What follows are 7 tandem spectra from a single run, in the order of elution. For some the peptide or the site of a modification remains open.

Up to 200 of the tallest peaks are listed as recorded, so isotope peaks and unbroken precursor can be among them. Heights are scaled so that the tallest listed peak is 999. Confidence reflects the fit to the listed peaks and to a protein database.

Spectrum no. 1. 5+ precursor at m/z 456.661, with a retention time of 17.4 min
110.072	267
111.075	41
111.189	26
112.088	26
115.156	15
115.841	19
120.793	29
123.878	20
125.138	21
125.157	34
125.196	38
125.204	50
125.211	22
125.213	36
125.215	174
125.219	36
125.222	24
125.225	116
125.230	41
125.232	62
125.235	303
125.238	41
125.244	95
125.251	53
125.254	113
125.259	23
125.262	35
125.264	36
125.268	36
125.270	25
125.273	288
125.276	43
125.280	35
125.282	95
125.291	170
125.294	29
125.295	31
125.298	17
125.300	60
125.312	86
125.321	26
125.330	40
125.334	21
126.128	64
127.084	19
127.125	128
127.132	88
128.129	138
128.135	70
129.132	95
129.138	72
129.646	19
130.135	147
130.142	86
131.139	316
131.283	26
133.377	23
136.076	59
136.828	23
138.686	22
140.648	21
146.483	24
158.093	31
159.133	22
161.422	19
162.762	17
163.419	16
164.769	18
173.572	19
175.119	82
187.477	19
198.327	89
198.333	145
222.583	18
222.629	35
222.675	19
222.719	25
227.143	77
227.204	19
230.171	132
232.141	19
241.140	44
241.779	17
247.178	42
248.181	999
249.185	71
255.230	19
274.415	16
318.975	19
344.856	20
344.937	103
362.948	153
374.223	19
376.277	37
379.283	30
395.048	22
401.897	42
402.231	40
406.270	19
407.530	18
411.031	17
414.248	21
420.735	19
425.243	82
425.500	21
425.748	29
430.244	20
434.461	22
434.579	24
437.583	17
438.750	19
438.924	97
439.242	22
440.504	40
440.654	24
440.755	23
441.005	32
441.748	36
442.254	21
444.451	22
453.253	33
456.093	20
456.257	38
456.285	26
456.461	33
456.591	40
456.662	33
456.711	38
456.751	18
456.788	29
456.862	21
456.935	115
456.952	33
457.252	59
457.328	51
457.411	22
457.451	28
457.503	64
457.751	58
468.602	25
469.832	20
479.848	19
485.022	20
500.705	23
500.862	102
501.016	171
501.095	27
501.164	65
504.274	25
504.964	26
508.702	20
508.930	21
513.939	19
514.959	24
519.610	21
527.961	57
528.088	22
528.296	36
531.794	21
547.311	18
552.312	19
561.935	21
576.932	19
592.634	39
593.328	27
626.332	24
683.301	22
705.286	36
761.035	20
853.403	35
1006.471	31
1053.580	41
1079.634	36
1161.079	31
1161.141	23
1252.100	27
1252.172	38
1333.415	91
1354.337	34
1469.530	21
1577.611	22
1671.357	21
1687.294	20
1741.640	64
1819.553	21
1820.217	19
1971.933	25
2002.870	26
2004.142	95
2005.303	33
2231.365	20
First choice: no confident match

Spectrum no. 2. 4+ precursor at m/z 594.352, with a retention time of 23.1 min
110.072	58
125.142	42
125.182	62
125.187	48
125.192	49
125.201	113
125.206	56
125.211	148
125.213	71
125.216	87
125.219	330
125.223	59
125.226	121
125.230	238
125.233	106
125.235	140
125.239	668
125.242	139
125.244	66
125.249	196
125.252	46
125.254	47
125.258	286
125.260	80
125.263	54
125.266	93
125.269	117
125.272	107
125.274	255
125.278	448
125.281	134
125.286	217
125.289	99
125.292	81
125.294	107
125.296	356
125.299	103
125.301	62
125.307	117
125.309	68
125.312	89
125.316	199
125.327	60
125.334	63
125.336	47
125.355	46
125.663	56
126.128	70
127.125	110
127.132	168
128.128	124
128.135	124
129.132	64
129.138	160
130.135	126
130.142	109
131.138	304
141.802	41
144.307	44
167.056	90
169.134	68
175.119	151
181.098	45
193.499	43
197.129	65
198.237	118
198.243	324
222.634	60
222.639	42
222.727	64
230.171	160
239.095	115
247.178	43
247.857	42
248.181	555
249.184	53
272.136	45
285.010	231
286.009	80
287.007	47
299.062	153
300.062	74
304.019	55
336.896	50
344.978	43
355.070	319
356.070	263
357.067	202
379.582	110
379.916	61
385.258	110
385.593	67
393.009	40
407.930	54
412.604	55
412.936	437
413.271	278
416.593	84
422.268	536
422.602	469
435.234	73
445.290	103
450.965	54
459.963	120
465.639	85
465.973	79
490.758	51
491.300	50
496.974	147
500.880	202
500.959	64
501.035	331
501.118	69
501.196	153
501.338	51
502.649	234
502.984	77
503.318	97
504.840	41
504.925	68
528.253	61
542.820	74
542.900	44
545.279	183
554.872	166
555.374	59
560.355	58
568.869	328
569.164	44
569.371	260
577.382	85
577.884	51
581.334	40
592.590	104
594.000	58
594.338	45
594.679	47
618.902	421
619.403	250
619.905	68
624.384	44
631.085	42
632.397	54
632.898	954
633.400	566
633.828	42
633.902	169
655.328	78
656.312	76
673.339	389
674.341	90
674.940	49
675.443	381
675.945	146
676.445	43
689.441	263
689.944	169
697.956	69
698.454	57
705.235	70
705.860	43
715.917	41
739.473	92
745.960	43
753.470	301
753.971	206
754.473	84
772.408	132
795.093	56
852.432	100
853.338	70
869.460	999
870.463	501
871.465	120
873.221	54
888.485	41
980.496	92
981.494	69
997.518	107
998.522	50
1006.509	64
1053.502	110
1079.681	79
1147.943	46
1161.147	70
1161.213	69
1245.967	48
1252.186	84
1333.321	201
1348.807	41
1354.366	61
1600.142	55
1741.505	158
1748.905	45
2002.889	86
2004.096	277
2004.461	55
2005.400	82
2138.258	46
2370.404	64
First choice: (tmt)-K(tmt)RPAPQQIQPVQQQNR
Certainty: 95%
Theoretical neutral mass: 2373.3759 Da
Matched intensity: 37%
Cleavages seen: 9 of 15
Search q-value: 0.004
Protein: SWI/SNF related BAF chromatin remodeling complex subunit D1 (smarcd1, A0A8C5AMK9)
Peak assignments:
* 126.128 = reporter ion
* 127.125 = reporter ion
* 127.132 = reporter ion
* 128.128 = reporter ion
* 128.135 = reporter ion
* 129.132 = reporter ion
* 129.138 = reporter ion
* 130.135 = reporter ion
* 130.142 = reporter ion
* 131.138 = reporter ion
* 175.119 = y1
* 230.171 = whole tag
* 272.136 = y2-NH3
* 336.896 = b5+++
* 379.582 = b6+++
* 379.916 = b6+++ isotope
* 422.268 = b7+++
* 422.602 = b7+++ isotope
* 435.234 = y7++
* 459.963 = b8+++
* 502.649 = b9+++
* 502.984 = b9+++ isotope
* 503.318 = b9+++ 2nd isotope
* 504.840 = b5++
* 528.253 = y4-NH3
* 545.279 = y4
* 560.355 = b6-NH3++
* 568.869 = b6++
* 569.371 = b6++ isotope
* 624.384 = b7-NH3++
* 632.898 = b7++
* 633.400 = b7++ isotope
* 633.902 = b7++ 2nd isotope
* 656.312 = y5-NH3
* 673.339 = y5
* 674.341 = y5 isotope
* 689.441 = b8++
* 689.944 = b8++ isotope
* 753.470 = b9++
* 753.971 = b9++ isotope
* 754.473 = b9++ 2nd isotope
* 772.408 = y6
* 852.432 = y7-NH3
* 869.460 = y7
* 870.463 = y7 isotope
* 871.465 = y7 2nd isotope
* 980.496 = y8-NH3
* 981.494 = y8-NH3 isotope
* 997.518 = y8
* 998.522 = y8 isotope

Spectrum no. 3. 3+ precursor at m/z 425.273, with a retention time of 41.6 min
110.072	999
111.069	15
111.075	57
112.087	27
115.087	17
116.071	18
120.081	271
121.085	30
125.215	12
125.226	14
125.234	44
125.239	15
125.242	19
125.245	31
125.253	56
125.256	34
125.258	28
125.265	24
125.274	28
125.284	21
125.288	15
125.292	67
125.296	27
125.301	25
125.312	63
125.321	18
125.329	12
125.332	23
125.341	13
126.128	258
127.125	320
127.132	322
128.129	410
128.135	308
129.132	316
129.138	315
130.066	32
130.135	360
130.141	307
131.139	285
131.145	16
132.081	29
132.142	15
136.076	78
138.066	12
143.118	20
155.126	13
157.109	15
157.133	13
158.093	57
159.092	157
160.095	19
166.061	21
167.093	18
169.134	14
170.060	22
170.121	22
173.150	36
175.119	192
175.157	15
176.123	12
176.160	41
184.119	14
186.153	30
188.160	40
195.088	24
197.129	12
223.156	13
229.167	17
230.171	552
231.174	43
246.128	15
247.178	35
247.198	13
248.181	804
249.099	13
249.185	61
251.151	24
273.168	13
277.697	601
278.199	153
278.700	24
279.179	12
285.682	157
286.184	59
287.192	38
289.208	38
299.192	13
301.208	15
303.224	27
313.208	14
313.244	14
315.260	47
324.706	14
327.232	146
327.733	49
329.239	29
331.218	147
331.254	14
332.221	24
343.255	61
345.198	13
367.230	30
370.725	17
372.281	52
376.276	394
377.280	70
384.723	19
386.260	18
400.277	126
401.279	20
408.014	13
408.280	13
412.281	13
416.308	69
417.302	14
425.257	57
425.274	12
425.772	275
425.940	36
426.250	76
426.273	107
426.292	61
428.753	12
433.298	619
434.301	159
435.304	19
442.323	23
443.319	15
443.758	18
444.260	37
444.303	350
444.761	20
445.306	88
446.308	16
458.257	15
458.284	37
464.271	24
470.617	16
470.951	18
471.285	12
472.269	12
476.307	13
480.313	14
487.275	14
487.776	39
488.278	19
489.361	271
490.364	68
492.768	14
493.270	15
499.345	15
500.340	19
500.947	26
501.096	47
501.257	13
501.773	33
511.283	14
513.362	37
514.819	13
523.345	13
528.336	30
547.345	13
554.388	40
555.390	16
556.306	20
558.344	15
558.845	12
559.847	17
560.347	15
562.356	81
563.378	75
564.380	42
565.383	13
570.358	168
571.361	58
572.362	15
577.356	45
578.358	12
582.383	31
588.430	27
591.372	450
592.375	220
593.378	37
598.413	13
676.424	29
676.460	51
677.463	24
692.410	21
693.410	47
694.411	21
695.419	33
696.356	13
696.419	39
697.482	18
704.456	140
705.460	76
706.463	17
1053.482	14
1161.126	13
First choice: (tmt)-TIFLHGK(tmt)
Certainty: 70%
Peak assignments:
* 110.072 = imm H
* 111.075 = imm H isotope
* 120.081 = imm F
* 121.085 = imm F isotope
* 126.128 = reporter ion
* 127.125 = reporter ion
* 127.132 = reporter ion
* 128.129 = reporter ion
* 128.135 = reporter ion
* 129.132 = reporter ion
* 129.138 = reporter ion
* 130.135 = reporter ion
* 130.141 = reporter ion
* 131.139 = reporter ion
* 131.145 = reporter ion
* 132.142 = reporter ion isotope
* 167.093 = internal HG-CO
* 195.088 = internal HG
* 223.156 = internal LH-CO
* 230.171 = whole tag
* 231.174 = whole tag isotope
* 251.151 = internal LH
* 285.682 = y3++
* 286.184 = y3++ isotope
* 303.224 = a1
* 331.218 = b1
* 332.221 = b1 isotope
* 376.276 = y1
* 377.280 = y1 isotope
* 416.308 = a2
* 425.274 = precursor+++
* 433.298 = y2
* 434.301 = y2 isotope
* 435.304 = y2 2nd isotope
* 444.303 = b2
* 445.306 = b2 isotope
* 446.308 = b2 2nd isotope
* 563.378 = a3
* 564.380 = a3 isotope
* 565.383 = a3 2nd isotope
* 570.358 = y3
* 571.361 = y3 isotope
* 572.362 = y3 2nd isotope
* 591.372 = b3
* 592.375 = b3 isotope
* 593.378 = b3 2nd isotope
* 676.460 = a4
* 677.463 = a4 isotope
* 704.456 = b4
* 705.460 = b4 isotope
* 706.463 = b4 2nd isotope

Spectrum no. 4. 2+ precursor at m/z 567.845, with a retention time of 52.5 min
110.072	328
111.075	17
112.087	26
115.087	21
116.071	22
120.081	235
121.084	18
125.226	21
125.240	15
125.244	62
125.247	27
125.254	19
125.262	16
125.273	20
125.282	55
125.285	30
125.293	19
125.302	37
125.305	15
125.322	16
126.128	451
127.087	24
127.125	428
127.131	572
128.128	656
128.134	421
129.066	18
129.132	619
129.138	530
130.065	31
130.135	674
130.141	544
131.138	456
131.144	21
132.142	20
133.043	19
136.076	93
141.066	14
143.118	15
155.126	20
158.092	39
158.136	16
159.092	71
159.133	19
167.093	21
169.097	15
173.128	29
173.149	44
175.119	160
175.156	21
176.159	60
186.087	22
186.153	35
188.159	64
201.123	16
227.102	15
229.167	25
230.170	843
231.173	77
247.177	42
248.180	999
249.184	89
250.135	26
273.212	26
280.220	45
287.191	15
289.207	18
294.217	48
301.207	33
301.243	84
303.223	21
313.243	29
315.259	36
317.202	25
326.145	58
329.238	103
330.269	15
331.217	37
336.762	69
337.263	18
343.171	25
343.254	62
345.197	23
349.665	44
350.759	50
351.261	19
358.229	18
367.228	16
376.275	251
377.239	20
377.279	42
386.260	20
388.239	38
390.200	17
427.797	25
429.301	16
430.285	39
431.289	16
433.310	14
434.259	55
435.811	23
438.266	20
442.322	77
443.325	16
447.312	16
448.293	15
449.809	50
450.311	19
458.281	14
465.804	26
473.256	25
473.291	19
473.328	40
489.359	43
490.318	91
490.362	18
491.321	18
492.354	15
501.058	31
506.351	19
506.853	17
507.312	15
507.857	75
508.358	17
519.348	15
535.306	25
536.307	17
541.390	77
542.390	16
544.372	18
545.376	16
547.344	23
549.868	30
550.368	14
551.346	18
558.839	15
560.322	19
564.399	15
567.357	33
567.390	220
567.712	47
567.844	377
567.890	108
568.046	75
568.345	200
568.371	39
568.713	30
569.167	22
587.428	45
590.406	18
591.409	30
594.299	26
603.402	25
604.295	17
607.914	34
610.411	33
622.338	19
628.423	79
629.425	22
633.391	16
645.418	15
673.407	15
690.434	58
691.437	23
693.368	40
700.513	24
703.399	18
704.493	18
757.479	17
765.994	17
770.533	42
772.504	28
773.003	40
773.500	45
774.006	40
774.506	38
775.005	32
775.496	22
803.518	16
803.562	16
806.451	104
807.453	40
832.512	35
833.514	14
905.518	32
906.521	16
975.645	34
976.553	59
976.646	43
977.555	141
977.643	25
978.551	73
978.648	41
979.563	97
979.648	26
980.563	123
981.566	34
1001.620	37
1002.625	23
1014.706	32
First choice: (tmt)-VIVSFGQR
Certainty: 90%
Theoretical neutral mass: 1133.6760 Da
Matched intensity: 55%
Cleavages seen: 7 of 7
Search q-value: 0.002
Protein: Trafficking protein particle complex subunit (trappc4, A0A8C4ZHE3)
Peak assignments:
* 112.087 = imm R-NH3
* 120.081 = imm F
* 121.084 = imm F isotope
* 126.128 = reporter ion
* 127.125 = reporter ion
* 127.131 = reporter ion
* 128.128 = reporter ion
* 128.134 = reporter ion
* 129.132 = reporter ion
* 129.138 = reporter ion
* 130.135 = reporter ion
* 130.141 = reporter ion
* 131.138 = reporter ion
* 131.144 = reporter ion
* 132.142 = reporter ion isotope
* 158.092 = y1-NH3
* 175.119 = y1
* 230.170 = whole tag
* 231.173 = whole tag isotope
* 301.243 = a1
* 329.238 = b1
* 343.171 = y3-NH3
* 442.322 = b2
* 443.325 = b2 isotope
* 541.390 = b3
* 542.390 = b3 isotope
* 558.839 = precursor-H2O++
* 567.844 = precursor++
* 568.345 = precursor++ isotope
* 594.299 = y5
* 610.411 = b4-H2O
* 628.423 = b4
* 629.425 = b4 isotope
* 693.368 = y6
* 757.479 = b5-H2O
* 775.496 = b5
* 806.451 = y7
* 807.453 = y7 isotope
* 832.512 = b6
* 833.514 = b6 isotope

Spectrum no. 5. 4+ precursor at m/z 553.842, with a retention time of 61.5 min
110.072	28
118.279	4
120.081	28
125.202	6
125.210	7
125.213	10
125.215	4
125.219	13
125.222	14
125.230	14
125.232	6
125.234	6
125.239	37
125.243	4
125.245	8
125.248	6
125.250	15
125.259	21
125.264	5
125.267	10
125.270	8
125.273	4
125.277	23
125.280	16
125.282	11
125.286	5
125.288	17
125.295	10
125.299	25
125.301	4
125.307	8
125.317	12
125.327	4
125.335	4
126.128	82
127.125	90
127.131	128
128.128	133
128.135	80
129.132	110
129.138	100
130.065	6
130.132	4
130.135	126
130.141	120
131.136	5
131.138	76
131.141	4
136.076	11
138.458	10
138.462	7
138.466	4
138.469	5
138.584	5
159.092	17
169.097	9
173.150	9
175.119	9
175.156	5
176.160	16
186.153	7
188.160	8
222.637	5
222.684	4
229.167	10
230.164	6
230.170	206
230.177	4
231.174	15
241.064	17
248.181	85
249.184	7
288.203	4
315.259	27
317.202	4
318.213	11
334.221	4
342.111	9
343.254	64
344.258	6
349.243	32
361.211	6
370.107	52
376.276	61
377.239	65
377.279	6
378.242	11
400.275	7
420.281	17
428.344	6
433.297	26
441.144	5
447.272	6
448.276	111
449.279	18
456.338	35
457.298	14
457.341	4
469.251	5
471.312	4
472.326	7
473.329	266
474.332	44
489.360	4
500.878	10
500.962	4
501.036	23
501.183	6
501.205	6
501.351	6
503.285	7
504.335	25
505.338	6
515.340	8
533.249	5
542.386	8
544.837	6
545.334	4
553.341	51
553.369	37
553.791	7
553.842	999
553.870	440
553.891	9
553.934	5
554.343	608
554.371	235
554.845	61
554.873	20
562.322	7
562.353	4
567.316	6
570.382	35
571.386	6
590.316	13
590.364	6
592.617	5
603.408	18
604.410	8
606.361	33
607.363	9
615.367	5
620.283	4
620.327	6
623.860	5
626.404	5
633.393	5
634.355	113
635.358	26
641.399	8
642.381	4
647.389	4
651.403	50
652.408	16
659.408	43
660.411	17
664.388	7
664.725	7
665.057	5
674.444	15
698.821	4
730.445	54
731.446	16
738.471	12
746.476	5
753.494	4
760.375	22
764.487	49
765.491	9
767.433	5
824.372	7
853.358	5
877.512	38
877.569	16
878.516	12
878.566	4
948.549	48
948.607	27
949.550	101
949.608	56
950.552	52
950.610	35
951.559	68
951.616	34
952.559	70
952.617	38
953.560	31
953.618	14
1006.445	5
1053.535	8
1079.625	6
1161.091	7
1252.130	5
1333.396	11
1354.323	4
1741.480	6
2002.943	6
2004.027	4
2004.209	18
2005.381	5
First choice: unidentified

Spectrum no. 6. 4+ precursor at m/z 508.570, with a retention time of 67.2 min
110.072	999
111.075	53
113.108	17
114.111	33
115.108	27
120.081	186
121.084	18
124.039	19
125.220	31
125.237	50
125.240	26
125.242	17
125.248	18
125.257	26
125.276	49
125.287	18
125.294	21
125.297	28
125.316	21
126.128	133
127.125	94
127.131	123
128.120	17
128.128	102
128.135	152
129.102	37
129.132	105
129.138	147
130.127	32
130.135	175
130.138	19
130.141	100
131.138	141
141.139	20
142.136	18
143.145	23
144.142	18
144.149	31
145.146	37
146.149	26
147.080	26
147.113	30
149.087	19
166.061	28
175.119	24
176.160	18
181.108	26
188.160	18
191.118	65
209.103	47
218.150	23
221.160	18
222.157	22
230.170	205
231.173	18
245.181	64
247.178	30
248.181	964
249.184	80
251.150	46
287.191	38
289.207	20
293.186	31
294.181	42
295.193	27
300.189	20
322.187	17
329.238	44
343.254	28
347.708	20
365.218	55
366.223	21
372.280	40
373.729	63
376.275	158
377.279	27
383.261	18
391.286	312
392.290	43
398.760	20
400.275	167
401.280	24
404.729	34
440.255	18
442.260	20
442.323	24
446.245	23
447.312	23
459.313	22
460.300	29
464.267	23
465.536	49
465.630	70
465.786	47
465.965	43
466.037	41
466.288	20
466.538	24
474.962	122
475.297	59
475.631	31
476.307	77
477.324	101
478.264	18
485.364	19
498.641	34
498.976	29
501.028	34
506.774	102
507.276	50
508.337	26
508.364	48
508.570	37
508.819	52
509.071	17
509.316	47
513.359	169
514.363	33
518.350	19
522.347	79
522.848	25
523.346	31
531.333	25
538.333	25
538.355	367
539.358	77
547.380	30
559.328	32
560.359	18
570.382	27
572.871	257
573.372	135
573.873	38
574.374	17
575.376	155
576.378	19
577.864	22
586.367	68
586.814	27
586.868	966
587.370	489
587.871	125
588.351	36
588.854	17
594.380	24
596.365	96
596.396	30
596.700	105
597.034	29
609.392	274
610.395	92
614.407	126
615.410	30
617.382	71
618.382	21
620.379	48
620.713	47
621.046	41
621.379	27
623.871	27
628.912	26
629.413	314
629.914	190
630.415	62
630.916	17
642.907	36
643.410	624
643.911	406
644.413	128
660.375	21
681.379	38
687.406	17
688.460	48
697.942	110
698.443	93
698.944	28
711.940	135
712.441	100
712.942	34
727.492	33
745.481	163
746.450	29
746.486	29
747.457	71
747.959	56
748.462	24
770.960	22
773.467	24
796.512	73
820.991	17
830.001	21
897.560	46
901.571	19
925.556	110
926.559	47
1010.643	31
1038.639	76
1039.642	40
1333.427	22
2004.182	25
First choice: none found

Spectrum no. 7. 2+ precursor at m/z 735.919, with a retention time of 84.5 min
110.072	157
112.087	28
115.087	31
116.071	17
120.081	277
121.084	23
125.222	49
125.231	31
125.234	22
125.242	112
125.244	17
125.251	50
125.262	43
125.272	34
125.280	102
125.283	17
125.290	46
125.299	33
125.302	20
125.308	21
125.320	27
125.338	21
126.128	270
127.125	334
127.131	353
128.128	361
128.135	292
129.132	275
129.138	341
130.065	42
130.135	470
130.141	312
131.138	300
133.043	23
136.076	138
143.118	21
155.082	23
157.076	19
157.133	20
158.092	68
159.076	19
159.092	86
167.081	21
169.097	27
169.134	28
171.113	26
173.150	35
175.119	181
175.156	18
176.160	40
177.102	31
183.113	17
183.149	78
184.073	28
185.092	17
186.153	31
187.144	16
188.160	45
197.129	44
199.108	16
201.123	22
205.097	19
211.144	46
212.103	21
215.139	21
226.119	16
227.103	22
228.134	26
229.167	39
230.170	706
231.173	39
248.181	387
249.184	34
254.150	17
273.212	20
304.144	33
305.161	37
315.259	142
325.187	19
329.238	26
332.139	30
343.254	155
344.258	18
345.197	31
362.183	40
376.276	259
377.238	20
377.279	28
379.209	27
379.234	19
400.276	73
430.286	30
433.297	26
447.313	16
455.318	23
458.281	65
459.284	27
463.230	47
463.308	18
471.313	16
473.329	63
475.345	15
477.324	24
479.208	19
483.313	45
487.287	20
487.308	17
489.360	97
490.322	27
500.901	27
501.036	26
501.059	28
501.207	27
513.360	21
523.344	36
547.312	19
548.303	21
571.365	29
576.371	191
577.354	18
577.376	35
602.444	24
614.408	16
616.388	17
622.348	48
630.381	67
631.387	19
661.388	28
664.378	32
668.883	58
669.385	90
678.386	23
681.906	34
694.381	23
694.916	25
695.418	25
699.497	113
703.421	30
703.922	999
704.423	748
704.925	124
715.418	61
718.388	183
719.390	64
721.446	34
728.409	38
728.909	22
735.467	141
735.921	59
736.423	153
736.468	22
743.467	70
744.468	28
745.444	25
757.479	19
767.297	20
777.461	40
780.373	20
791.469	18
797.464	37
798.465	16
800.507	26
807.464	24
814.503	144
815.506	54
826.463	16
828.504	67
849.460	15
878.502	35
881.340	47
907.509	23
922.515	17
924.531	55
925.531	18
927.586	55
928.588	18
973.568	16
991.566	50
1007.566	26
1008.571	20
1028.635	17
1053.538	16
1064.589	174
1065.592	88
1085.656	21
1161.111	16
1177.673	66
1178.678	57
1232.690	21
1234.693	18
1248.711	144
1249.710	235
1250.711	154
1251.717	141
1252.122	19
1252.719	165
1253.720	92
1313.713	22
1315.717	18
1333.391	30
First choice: (tmt)-LGM(ox)FLALTGFR
Certainty: 98%
Theoretical neutral mass: 1469.8267 Da
Matched intensity: 55%
Cleavages seen: 8 of 10
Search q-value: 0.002
Protein: 3-hydroxyisobutyryl-CoA hydrolase (HIBCH, A0A8C5FIX2)
Peak assignments:
* 112.087 = imm R-NH3
* 120.081 = imm F
* 121.084 = imm F isotope
* 126.128 = reporter ion
* 127.125 = reporter ion
* 127.131 = reporter ion
* 128.128 = reporter ion
* 128.135 = reporter ion
* 129.132 = reporter ion
* 129.138 = reporter ion
* 130.135 = reporter ion
* 130.141 = reporter ion
* 131.138 = reporter ion
* 158.092 = y1-NH3
* 175.119 = y1
* 230.170 = whole tag
* 231.173 = whole tag isotope
* 305.161 = y2-NH3
* 315.259 = a1
* 343.254 = b1
* 344.258 = b1 isotope
* 362.183 = y3-NH3
* 379.209 = y3
* 400.276 = b2
* 463.230 = y4-NH3
* 483.313 = b3-CH4SO
* 547.312 = b3
* 630.381 = b4-CH4SO
* 631.387 = b4-CH4SO isotope
* 664.378 = y6
* 694.381 = b4
* 703.922 = precursor-CH4SO++
* 704.423 = precursor-CH4SO++ isotope
* 704.925 = precursor-CH4SO++ 2nd isotope
* 735.921 = precursor++
* 743.467 = b5-CH4SO
* 744.468 = b5-CH4SO isotope
* 777.461 = y7
* 807.464 = b5
* 814.503 = b6-CH4SO
* 815.506 = b6-CH4SO isotope
* 878.502 = b6
* 907.509 = y8-NH3
* 924.531 = y8
* 925.531 = y8 isotope
* 927.586 = b7-CH4SO
* 928.588 = b7-CH4SO isotope
* 973.568 = b7-H2O
* 1007.566 = y9-CH4SO
* 1008.571 = y9-CH4SO isotope
* 1028.635 = b8-CH4SO
* 1064.589 = y10-CH4SO
* 1065.592 = y10-CH4SO isotope
* 1085.656 = b9-CH4SO

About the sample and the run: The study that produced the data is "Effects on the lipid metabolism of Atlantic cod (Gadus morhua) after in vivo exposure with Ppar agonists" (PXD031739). The sample is from Gadus morhua. Juvenile male Atlantic cod were injected with the Ppar agonists WY-14,643 or GW501516 at low and high dose, or with solvent control. Liver proteomics with TMT 10-plex labelling was used to study effects on lipid metabolism. Experimental condition: material: liver. Enzyme: trypsin. Mass spectrometer: Q Exactive. Fragmentation method: HCD.